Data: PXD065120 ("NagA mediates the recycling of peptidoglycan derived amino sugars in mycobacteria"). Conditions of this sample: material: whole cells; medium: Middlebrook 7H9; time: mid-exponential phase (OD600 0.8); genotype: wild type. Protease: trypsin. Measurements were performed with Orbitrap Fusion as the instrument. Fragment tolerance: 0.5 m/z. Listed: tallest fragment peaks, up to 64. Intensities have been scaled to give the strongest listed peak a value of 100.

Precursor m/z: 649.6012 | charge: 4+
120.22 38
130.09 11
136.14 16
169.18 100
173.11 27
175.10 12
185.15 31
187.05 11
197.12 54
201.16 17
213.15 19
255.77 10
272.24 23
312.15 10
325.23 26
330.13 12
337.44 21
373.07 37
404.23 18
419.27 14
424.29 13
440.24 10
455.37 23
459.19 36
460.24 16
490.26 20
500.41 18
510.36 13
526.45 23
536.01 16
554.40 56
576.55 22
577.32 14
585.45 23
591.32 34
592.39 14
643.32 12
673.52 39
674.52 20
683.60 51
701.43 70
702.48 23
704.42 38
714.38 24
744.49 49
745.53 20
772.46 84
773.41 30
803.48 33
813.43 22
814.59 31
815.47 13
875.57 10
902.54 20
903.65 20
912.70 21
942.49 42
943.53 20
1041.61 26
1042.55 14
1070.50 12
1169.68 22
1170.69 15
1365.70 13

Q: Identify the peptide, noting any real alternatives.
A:
1) LRGGAVFAPVFDPVQVEVGFHTPR 99%

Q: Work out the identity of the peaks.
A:
120.22	imm F
175.10	y_1
255.77	y_4^2
272.24	y_2
373.07	y_3
455.37	b_5
510.36	y_4
554.40	b_6
585.45	y_10^2
683.60	y_12^2
701.43	b_7
702.48	b_7 13C
714.38	y_6
744.49	a_8
772.46	b_8
773.41	b_8 13C
813.43	y_7
814.59	y_14^2
912.70	y_16^2
942.49	y_8
943.53	y_8 13C
1041.61	y_9
1042.55	y_9 13C
1169.68	y_10
1170.69	y_10 13C
1365.70	y_12

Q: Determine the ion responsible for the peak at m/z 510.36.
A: At m/z 510.36 the ion is y_4, which denotes the last 4 residues (HTPR), charge 1+.